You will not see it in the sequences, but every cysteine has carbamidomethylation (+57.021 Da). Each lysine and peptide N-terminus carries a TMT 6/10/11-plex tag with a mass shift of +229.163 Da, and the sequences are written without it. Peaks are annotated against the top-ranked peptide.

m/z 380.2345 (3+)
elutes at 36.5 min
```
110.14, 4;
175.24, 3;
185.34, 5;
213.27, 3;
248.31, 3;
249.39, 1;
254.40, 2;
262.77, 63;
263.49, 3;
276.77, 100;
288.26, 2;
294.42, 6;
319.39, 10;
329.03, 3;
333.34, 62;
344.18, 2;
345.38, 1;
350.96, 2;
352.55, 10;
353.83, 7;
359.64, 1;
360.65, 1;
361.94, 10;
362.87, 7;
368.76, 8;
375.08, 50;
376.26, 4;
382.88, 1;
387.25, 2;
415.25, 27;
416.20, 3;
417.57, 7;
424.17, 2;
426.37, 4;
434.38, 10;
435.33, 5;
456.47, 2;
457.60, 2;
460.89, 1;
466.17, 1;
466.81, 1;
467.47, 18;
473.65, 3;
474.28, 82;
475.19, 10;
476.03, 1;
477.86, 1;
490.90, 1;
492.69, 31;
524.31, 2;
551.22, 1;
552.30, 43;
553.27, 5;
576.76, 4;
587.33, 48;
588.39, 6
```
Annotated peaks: 175.24 = y1, 288.26 = y2, 375.08 = y3, 474.28 = y4, 587.33 = y5, 294.42 = y5++, 344.18 = b1, 415.25 = b2, 552.30 = b3, 276.77 = b3++, 333.34 = b4++, 426.37 = b6++, 110.14 = immonium H, 376.26 = y3 M+1, 416.20 = b2 M+1, 475.19 = y4 M+1, 553.27 = b3 M+1, 588.39 = y5 M+1
Matches:
#1 NAHLVSLR	99%
Error: -0.4 ppm | Intensity explained: 66% | Bonds covered: 7 of 7 | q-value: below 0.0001 | Protein: 2-oxoglutarate dehydrogenase-like, mitochondrial (Ogdhl, E9Q7L0) | Protein positions: 1005-1012 | Organism: Mus musculus

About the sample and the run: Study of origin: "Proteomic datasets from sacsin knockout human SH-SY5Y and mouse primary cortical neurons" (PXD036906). The sample is from Mus musculus. Proteolytic enzyme: trypsin. The data were collected using CID fragmentation. Fragment masses are of low resolution, good to about 0.5 m/z.